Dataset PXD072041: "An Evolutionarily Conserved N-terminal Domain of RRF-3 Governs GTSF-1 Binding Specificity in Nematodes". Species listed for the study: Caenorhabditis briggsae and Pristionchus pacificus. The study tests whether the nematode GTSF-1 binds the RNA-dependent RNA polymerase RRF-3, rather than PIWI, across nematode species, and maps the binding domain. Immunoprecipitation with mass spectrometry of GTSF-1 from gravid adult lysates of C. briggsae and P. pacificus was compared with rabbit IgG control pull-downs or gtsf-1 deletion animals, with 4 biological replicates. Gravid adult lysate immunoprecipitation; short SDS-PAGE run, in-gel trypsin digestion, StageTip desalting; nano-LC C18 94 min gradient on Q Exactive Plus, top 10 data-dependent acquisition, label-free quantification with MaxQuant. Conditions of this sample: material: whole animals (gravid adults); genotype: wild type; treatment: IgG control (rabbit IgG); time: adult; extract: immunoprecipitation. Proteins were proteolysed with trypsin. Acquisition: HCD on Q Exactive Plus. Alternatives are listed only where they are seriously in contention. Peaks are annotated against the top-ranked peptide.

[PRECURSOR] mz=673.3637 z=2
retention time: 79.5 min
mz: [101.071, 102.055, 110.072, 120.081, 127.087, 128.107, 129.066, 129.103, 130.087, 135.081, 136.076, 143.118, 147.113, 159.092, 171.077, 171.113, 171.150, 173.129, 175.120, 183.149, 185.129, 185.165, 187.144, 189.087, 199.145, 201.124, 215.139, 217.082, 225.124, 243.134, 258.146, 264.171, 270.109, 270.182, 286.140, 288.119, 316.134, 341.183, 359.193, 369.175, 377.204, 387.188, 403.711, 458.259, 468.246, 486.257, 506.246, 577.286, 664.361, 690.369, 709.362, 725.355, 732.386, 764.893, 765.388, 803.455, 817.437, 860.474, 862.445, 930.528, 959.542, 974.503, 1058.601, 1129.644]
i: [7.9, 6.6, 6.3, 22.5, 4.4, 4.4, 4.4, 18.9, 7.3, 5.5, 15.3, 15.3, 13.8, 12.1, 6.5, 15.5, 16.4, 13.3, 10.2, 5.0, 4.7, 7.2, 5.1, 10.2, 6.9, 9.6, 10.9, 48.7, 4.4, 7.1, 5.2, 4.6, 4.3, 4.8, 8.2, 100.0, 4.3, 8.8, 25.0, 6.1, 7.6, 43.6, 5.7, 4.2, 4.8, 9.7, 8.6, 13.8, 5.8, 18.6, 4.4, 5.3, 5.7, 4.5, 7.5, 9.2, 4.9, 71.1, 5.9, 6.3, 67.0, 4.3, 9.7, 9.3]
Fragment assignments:
- imm. E, 102.055
- y1-H2O, 129.103
- y1-NH3, 130.087
- internal AV-CO, 143.118
- y1, 147.113
- internal AV, 171.113
- internal VV-CO, 171.150
- internal LA, 185.129
- a2, 189.087
- internal VV, 199.145
- b2, 217.082
- y2-H2O, 258.146
- b3-H2O, 270.109
- internal AVV, 270.182
- internal DAV, 286.140
- b3, 288.119
- y3-H2O, 359.193
- b4-H2O, 369.175
- y3, 377.204
- b4, 387.188
- a5, 458.259
- b5-H2O, 468.246
- b5, 486.257
- y4, 506.246
- y5, 577.286
- parent-H2O 2+, 664.361
- y6, 690.369
- y7, 803.455
- y8, 860.474
- y9, 959.542
- y10, 1058.601
- y11, 1129.644
Ranked matches:
  TDAVVGILAETEK 99%
Mods: none
Chemical formula: C58H100N14O22
Calculated mass: 1344.7137 Da
Mass error: -0.6 ppm
Matched intensity: 72%
Bond coverage: 10 of 12
Source protein: Lam-1 (WBGene00098403, A0A2A6CB13)
Organism: Pristionchus pacificus
Order taken from the database: T1-D2, T11-E12